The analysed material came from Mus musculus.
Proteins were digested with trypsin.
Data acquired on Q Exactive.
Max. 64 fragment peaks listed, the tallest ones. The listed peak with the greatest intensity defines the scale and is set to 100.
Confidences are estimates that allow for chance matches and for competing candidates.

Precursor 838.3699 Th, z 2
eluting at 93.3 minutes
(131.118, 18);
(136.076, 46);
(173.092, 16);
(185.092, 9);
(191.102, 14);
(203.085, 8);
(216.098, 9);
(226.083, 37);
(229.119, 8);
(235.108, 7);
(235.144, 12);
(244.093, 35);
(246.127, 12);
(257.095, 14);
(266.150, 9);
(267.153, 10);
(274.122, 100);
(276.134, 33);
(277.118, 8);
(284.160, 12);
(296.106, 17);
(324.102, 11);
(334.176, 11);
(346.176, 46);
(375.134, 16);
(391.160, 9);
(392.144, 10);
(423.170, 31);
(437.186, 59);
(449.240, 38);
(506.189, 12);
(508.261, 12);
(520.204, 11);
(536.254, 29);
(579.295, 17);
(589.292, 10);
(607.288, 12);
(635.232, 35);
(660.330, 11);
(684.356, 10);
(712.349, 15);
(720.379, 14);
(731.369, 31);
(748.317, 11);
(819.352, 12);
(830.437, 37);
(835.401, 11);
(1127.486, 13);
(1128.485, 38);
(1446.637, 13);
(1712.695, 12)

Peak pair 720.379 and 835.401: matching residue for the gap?
The spacing comes out at 115.022. That corresponds to aspartate (D), residue mass 115.027.

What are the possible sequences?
{"LC[+57.0215]YVALDFENEMAT": "99%"}

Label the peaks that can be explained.
191.10 (y2) | 274.12 (b2) | 437.19 (b3) | 536.25 (b4) | 607.29 (b5) | 720.38 (b6) | 835.40 (b7) | 173.09 (y2-H2O) | 246.13 (a2) | 508.26 (a4) | 579.30 (a5) | 334.18 (int YVA) | 375.13 (int NEM) | 391.16 (int FEN) | 392.14 (int DFE) | 423.17 (int C[+57.0215]YV) | 506.19 (int DFEN) | 520.20 (int FENE) | 136.08 (Imm-Y)